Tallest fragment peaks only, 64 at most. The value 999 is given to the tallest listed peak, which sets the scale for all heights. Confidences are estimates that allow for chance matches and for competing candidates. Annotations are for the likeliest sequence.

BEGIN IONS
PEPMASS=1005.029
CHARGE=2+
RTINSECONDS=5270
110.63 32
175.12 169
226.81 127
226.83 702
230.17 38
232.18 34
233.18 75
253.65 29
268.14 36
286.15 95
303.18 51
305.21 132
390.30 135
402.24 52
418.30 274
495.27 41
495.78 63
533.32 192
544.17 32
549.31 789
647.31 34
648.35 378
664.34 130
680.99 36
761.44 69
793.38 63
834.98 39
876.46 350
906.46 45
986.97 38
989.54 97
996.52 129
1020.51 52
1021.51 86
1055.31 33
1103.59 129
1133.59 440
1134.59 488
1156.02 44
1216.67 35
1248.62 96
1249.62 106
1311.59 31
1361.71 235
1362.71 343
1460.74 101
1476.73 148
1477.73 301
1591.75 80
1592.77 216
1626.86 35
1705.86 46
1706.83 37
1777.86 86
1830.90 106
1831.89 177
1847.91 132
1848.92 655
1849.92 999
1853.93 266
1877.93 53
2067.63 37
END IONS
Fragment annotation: y1 +R (175.12), y2 +Q (303.18), y3 +V (402.24), y4 +F (549.31), y5 +D (664.34), y6 +E (793.38), y7 +L (906.46), y8 +N (1020.51), y9 +L (1133.59), y10 +D (1248.62), y11 +I (1361.71), y12 +D (1476.73), y13 +D (1591.75), b1 +[+304.2071]-I (418.30), b2 +D (533.32), b3 +D (648.35), b4 +I (761.44), b5 +D (876.46), b6 +L (989.54), b7 +N (1103.59), b8 +L (1216.67), b10 +ED (1460.74), y2-NH3 (286.15), y5-NH3 (647.31), a1 (390.30), whole tag (305.21), y9 13C (1134.59), y10 13C (1249.62), y11 13C (1362.71)
Possible peptides:
1. [+304.2071]-IDDIDLNLEDFVQR - very strong, 99%
Theoretical neutral mass: 2008.0438 Da
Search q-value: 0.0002

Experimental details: Proteolysis: trypsin. The experiment used Orbitrap Fusion Lumos as its mass spectrometer.